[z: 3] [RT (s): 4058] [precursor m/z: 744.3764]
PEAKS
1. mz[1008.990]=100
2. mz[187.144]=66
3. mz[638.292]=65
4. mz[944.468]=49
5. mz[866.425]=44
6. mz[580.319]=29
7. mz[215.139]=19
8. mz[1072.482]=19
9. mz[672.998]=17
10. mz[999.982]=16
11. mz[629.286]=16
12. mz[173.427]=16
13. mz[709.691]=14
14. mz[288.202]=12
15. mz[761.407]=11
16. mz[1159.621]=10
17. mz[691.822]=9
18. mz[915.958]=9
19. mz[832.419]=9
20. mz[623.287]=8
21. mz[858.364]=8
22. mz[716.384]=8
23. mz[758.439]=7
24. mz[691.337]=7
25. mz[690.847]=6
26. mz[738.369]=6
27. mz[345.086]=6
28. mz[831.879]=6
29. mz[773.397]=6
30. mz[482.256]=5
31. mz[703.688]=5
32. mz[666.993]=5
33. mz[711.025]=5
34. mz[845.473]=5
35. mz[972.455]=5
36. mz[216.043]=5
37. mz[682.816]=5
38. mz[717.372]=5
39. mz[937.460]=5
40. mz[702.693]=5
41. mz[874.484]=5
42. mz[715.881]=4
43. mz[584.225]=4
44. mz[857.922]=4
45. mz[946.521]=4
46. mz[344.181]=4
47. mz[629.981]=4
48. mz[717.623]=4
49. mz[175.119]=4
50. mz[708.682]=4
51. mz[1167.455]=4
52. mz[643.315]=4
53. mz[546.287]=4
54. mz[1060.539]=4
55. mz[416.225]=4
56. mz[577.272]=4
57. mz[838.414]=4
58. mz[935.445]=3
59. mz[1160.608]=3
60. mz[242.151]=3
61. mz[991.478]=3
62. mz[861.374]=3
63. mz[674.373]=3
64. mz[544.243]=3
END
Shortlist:
#1 TIEGVGEDRDPSTLSKEEIR, probability 0.99
Elemental formula: C92H155N27O37 | Theoretical neutral mass: 2230.1077 Da | Matched intensity: 62% | Cleavages seen: 13 of 19 | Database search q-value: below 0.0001 | Taxon: Enterocloster hominis | Precursor neutral mass: 2230.107 Da
What each peak is: y1 175.12, a2 187.14, b2 215.14, y2 288.20, b3 344.18, b5-H2O 482.26, y4 546.29, y10(2+) 580.32, y17(3+) 629.98, y18(3+) 673.00, y5 674.37, y12(2+) 715.88, y12(2+)+i 716.38, prec-H2O(3+) 738.37, y6 761.41, y13(2+) 773.40, y15-NH3(2+) 857.92, y15(2+) 866.43, y7 874.48, y16(2+) 915.96, y17(2+) 944.47, b18(2+) 972.46, y18-H2O(2+) 999.98, y18(2+) 1008.99, b10 1072.48, y10 1159.62

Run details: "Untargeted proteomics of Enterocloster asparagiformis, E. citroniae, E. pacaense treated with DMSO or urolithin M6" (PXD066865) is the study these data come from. Conditions of this sample: material: cell lysate; treatment: vehicle (DMSO); time: 4 h. The digestion used trypsin. Spectrometer: Orbitrap Fusion.